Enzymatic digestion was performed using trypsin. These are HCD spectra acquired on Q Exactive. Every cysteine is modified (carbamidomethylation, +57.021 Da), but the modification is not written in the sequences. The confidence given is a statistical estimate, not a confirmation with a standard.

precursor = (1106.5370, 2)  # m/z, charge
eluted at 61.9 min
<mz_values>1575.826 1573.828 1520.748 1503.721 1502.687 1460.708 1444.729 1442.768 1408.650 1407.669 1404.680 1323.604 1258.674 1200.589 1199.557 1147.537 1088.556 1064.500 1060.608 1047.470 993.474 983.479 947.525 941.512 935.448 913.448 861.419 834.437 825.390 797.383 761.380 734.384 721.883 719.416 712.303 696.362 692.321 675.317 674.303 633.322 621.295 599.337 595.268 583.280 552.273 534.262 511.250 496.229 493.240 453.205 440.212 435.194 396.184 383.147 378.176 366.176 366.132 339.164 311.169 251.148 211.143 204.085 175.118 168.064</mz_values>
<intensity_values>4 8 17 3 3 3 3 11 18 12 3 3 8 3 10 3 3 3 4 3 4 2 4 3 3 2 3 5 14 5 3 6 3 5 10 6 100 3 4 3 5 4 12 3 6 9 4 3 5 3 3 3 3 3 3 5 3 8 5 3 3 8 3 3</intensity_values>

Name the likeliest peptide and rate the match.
{"DIHSVCLPAATQNIPPGSTAY": 0.99}

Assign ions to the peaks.
211.143 = internal LP | 251.148 = internal IH | 339.164 = internal PPGS | 366.176 = b3 | 435.194 = b4-H2O | 440.212 = internal PPGST | 453.205 = b4 | 511.250 = internal PPGSTA | 534.262 = b5-H2O | 552.273 = b5 | 583.280 = b11++ | 595.268 = y6 | 674.303 = y7-H2O | 692.321 = y7 | 712.303 = b6 | 825.390 = b7 | 983.479 = y19-H2O++ | 993.474 = b9 | 1064.500 = b10 | 1147.537 = b11-H2O | 1407.669 = b13 | 1503.721 = b14-NH3 | 1520.748 = b14

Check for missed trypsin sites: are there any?
It has none.